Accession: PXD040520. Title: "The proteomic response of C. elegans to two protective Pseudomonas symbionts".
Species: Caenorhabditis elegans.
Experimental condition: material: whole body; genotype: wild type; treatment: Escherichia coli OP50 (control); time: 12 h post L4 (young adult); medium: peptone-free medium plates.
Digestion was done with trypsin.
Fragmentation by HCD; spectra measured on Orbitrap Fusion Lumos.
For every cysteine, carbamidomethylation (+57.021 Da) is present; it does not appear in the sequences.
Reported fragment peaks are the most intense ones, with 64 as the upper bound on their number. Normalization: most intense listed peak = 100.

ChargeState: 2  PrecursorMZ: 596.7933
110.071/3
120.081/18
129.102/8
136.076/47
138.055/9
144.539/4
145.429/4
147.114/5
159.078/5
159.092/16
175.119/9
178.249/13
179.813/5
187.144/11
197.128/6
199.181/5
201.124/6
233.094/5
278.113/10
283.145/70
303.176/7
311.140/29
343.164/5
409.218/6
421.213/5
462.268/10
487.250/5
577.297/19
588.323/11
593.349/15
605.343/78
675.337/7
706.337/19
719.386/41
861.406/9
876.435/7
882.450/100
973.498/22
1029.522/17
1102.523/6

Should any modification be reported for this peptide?
No.

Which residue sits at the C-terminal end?
R = arginine.

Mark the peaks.
175.119 y1; 409.218 y3; 605.343 y5; 303.176 y5^2; 719.386 y6; 882.450 y7; 1029.522 y8; 311.140 b2; 283.145 a2; 197.128 internal-PV; 278.113 internal-YN; 120.081 immonium F; 136.076 immonium Y

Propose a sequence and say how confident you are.
YFYNPVFSR (0.99)
Apparently also in the isolation window: ADWWKEPGLEDSVTR [z=3] - 462.268 y4; 577.297 y5; 706.337 y6; 973.498 y9